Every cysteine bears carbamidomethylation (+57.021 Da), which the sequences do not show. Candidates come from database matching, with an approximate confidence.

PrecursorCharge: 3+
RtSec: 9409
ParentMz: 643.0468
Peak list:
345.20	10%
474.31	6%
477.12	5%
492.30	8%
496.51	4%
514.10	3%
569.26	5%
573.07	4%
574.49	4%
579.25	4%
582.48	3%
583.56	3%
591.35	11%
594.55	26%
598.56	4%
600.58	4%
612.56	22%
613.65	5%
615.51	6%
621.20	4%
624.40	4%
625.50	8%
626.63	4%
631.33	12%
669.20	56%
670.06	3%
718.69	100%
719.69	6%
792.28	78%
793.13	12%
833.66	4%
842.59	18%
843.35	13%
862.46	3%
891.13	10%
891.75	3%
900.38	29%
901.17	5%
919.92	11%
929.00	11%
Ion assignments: 582.48 y5, 477.12 y9²⁺, 612.56 y12²⁺ +SAI, 669.20 y13²⁺ +L, 718.69 y14²⁺ +V, 792.28 y15²⁺ +F, 900.38 y17²⁺ +DT, 929.00 y18²⁺ +G, 345.20 b4, 492.30 b5 +F, 591.35 b6 +V, 862.46 b9 +LSA, 474.31 b5-H2O, 842.59 y16²⁺ or b17²⁺, 891.13 b18²⁺ or y17-H2O²⁺
Leading candidate: AGDTFVLSAISILGKPLPK
Estimated confidence: secure
Elemental formula: C90H151N21O25 | Mass error: -0.2 ppm | Bond coverage: 9 of 18 | Residues the ladder does not order: D3-T4, S8-A9, S11-G14, K15-K19

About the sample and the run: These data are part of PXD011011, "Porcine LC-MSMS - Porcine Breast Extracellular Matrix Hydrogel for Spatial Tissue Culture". The sample derives from Sus scrofa domesticus. Proteomic characterisation of the extracellular matrix extracted from decellularised porcine breast fatty tissue, used to make hydrogels and porous scaffolds for spatial culture of human breast cells. Decellularisation with detergents (conventional method versus a modified method) was followed by protein extraction with a urea/thiourea gradient and LC-MS/MS identification. Sample conditions: material: decellularized breast fatty tissue extracellular matrix. The protease used was trypsin. Acquisition was done on LTQ Orbitrap Elite. Low-resolution MS/MS; allow 0.5 m/z on fragment masses.